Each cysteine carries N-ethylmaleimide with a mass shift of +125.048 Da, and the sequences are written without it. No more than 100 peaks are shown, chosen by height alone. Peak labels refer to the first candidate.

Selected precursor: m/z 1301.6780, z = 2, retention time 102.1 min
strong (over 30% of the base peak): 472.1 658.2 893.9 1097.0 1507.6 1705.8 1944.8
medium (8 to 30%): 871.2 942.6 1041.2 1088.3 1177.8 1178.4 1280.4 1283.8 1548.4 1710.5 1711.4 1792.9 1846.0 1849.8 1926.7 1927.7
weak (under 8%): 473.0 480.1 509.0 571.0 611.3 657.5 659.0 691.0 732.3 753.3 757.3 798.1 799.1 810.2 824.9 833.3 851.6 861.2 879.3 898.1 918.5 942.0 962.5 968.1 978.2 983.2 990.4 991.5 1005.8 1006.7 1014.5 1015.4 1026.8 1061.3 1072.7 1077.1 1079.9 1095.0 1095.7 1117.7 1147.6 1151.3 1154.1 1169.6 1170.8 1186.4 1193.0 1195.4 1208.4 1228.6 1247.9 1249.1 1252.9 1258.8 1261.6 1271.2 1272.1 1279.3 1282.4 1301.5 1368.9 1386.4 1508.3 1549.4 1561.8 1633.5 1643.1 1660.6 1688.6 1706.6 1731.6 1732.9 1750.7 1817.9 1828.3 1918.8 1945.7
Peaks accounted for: 472.1 y4; 473.0 y4 13C; 658.2 y6; 753.3 b6; 757.3 y7; 810.2 b7; 871.2 y8; 879.3 b8-H2O; 942.6 y9; 1041.2 y10; 1088.3 y20++; 1169.6 y11; 1280.4 y12-NH3; 1507.6 y14; 1561.8 b14; 1660.6 b15; 1705.8 y16; 1706.6 y16 13C; 1731.6 b16; 1792.9 y17; 1846.0 b17; 1849.8 y18; 1926.7 b18-H2O; 1927.7 b18-H2O 13C; 1944.8 b18; 1945.7 b18 13C
Sequence: IVVDYYGSPTPIQQVANVSVPEAR
Confidence: 0.99
Elemental formula: C117H184N30O37 | Error: -0.9 ppm | Intensity explained: 49% | Measured neutral mass: 2601.341 Da | Stretches of unproven order: I1-D4, P9-T10, P11-Q13, S19-V20, P21-R24

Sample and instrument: Digestion was done with trypsin. Mass spectrometer Orbitrap Fusion Lumos, fragmentation CID. Expect fragment mass errors of up to 0.5 m/z.